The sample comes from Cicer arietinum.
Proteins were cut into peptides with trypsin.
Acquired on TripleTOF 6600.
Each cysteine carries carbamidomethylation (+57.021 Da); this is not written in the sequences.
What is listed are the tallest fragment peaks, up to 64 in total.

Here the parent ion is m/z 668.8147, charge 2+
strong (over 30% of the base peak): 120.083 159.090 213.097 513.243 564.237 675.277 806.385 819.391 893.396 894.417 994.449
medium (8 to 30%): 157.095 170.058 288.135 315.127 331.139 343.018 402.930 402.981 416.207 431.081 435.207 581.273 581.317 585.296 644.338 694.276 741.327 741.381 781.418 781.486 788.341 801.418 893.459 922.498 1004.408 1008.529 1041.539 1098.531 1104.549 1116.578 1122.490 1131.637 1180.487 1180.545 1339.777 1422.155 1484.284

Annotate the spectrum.
157.095 [b2], 159.090 [imm(W)], 288.135 [internal-WT], 435.207 [y3], 513.243 [b5-H2O], 564.237 [y4], 644.338 [b6], 675.277 [y5-H2O], 806.385 [y6], 893.396 [y7], 994.449 [y8], 1180.545 [y9]

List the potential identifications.
GVWTSLEECQK
Reliability: confident